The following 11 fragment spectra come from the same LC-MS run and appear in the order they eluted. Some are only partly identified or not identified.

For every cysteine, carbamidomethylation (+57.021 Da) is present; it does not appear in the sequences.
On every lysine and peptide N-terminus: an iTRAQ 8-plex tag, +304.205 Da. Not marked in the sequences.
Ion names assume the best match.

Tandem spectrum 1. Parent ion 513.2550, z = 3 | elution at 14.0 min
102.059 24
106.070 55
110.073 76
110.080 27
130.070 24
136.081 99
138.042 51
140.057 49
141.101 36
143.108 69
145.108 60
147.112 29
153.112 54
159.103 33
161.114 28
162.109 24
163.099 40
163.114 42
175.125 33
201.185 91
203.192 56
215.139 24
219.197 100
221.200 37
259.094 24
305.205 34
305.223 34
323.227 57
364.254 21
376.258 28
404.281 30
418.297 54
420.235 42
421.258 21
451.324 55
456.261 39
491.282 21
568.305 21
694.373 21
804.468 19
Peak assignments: nothing assigned
Hits: no peptide assigned

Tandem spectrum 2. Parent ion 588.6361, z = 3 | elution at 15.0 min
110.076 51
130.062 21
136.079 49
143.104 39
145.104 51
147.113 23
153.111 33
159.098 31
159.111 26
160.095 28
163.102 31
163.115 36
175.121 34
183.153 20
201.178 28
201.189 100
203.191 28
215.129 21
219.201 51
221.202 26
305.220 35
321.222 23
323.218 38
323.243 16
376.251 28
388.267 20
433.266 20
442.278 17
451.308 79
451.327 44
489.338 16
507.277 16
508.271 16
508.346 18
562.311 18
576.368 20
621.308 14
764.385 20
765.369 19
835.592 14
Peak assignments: nothing assigned
Hits: no peptide assigned

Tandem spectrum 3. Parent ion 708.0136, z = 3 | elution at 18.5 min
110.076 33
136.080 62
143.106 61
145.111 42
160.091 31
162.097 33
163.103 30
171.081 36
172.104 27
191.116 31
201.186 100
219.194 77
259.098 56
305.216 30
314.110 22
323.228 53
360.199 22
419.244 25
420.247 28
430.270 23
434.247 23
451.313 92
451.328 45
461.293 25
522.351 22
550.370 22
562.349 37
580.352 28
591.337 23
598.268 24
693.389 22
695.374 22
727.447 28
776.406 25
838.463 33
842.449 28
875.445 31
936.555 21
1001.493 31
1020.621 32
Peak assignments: nothing assigned
Hits: no reliable match

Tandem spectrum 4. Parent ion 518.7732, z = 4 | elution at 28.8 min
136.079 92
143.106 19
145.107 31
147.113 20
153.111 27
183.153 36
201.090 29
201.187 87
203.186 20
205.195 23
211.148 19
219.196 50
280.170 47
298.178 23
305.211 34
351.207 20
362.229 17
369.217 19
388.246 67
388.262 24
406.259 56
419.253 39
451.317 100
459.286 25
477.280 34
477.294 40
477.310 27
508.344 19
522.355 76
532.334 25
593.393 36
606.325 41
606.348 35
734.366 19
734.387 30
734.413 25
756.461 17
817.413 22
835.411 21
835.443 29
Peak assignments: {"451.317": "y1 +K", "522.355": "y2 +A", "406.259": "b1 +T", "305.211": "tag ion"}
Hits: {"TSNVMLDSHFNAK": "25%"}

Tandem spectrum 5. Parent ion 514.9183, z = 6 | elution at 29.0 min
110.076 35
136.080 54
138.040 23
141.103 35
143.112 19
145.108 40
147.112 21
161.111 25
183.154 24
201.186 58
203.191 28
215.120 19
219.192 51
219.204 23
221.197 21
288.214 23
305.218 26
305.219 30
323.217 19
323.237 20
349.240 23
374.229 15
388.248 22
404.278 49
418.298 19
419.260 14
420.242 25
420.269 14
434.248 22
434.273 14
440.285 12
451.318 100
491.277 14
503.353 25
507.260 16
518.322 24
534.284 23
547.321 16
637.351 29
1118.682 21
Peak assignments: nothing assigned
Hits: unidentified

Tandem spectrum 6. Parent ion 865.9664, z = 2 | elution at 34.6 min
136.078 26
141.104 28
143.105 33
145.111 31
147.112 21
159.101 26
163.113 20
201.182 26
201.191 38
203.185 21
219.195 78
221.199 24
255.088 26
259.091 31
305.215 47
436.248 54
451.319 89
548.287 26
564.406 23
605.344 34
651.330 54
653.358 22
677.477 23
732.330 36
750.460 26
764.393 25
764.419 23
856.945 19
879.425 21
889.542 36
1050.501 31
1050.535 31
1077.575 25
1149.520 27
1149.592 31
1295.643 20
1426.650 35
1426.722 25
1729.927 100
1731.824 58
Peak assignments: {"1077.575": "y10", "436.248": "b1 +M", "856.945": "parent-H2O^2", "305.215": "tag ion"}
Hits: {"MAFSINTSPFVGR": "60%", "NYANAAGFSTRVR": "5%"}
Another sequence also explains some of the peaks.

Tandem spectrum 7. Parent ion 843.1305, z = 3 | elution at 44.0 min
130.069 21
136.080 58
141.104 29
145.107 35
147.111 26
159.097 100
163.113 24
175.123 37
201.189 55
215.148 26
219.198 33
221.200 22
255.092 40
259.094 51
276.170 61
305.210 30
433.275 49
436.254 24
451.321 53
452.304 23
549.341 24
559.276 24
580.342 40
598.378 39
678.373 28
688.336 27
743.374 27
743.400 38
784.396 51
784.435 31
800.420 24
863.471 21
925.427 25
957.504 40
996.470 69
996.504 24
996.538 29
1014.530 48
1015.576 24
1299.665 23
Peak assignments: {"451.321": "y1 +K", "598.378": "y2 +F", "433.275": "b1 +Q", "580.342": "b2 +F", "743.400": "b3 +Y", "996.538": "b6-H2O"}
Hits: {"QFYTLGWVSGTGGSIAFK": "65%"}

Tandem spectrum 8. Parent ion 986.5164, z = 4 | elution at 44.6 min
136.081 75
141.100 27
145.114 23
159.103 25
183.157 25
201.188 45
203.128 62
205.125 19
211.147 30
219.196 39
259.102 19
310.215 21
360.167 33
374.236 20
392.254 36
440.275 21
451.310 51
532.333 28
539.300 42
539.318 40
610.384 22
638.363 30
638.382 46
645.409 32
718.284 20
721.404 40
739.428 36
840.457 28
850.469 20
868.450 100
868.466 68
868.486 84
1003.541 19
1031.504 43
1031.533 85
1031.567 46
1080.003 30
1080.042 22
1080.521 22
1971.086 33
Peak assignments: {"451.310": "y1 +K"}
Hits: {"FNNTFVVDEFTVAATIWVDFDDVDSIRAK": "50%"}

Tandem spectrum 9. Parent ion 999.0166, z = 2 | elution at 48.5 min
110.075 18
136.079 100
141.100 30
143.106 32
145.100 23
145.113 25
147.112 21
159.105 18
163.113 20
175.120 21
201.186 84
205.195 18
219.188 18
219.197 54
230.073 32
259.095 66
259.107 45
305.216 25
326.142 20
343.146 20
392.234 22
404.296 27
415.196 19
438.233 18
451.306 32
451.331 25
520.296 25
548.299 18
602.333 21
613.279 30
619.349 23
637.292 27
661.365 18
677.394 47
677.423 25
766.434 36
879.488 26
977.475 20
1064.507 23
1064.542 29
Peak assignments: nothing assigned
Hits: none found

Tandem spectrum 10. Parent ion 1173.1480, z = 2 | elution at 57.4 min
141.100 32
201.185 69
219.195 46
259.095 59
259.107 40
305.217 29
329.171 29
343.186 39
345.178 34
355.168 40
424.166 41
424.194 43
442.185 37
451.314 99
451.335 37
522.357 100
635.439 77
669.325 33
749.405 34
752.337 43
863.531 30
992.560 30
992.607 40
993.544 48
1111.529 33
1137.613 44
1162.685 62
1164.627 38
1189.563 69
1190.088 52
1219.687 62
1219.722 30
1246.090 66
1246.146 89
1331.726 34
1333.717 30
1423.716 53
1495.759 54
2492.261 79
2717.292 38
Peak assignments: nothing assigned
Hits: unidentified

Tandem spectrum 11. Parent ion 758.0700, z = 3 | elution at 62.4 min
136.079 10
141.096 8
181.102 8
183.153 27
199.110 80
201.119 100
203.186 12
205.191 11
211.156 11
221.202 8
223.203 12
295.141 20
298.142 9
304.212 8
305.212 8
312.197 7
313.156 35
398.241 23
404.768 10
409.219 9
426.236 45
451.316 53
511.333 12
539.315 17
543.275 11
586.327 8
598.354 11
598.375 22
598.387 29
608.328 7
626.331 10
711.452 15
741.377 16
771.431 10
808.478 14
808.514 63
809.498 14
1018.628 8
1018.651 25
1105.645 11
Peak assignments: nothing assigned
Hits: unidentified

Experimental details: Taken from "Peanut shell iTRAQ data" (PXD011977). Organism: Arachis hypogaea. Conditions of this sample: run type: fraction series; material: shell; extract: high-pH reversed-phase peptide fraction; itraq channels: mixed treatment conditions. Digestion: trypsin. Instrument: TripleTOF 5600.